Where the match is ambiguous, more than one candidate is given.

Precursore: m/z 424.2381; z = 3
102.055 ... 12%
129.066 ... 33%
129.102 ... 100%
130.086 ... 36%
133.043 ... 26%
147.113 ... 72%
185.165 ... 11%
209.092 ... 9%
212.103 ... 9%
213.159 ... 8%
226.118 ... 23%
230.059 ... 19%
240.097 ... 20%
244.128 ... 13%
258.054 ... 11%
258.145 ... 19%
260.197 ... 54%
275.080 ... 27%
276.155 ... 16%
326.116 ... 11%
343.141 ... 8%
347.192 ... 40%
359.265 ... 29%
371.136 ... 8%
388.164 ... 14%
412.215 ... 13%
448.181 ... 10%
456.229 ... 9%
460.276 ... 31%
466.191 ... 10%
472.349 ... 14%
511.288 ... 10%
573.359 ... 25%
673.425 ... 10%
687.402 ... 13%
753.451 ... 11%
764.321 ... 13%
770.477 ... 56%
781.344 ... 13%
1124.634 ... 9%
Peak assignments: 147.11 y1 +K, 260.20 y2 +L, 359.27 y3 +V, 472.35 y4 +L, 673.43 y6 +SN, 770.48 y7 +P, 129.10 y1-H2O, 130.09 y1-NH3, 753.45 y7-NH3, 1124.63 y10-NH3, 240.10 b2-H2O, 781.34 b7-H2O, 102.06 a1, 412.22 int PSNL, 511.29 int PSNLV
Candidate: EQDKPSNLVLK
Confidence in the match: secure
Modified residues: none; Formula: C55H95N15O19; Monoisotopic mass: 1269.6929 Da; Bonds covered: 6 of 10; Order not shown by the fragments: E1-K4, S6-N7

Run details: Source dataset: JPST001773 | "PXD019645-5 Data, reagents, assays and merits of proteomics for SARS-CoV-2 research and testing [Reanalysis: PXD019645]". Deep-scale proteomes of cell line models used in SARS-CoV-2 research (Calu-3, Caco-2, ACE2-transfected A549, Vero E6) and proteome changes upon viral infection of Vero E6 cells, reanalysed here. The peptides come from proteins digested with trypsin. Instrument for these spectra: Orbitrap Fusion Lumos.